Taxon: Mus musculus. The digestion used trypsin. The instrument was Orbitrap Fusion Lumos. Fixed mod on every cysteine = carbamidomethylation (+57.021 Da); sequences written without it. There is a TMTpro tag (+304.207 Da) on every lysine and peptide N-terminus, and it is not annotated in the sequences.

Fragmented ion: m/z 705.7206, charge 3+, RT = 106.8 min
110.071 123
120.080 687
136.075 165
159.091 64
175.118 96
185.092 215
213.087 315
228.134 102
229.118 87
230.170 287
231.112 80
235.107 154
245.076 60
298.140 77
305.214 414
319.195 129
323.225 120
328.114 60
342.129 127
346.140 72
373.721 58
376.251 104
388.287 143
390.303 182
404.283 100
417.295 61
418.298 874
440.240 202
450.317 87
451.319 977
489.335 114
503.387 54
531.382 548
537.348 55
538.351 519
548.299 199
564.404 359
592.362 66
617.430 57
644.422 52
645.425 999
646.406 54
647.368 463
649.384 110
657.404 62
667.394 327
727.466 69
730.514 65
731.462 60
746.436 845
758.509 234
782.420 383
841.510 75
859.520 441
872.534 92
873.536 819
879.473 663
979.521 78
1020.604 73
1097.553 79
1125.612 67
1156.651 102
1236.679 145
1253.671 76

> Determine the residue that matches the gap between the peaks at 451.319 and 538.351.
Measured gap 87.032 versus residue mass 87.032: a match to serine (S).

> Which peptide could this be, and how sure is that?
LINIDFTDPDESK (near certain, 99%)

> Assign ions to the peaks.
y(1) at 451.319; y(2) at 538.351; y(3) at 667.394; y(4) at 782.420; y(5) at 879.473; y(5)^2 at 440.240; b(1) at 418.298; b(2) at 531.382; b(3) at 645.425; b(4) at 758.509; b(5) at 873.536; b(6) at 1020.604; b(8) at 1236.679; y(3)-H2O at 649.384; a(1) at 390.303; a(2) at 503.387; a(3) at 617.430; a(4) at 730.514; internal-DP-CO at 185.092; internal-DP at 213.087; internal-IN at 228.134; internal-ID at 229.118; internal-DE at 245.076; internal-DPD at 328.114; internal-PDE at 342.129; imm(F) at 120.080; whole tag at 305.214

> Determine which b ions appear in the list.
b1, b2, b3, b4, b5, b6 and b8.

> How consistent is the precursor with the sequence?
Since the calculated m/z is 705.7204, the error works out to +0.3 ppm.

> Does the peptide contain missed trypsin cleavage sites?
No site was missed.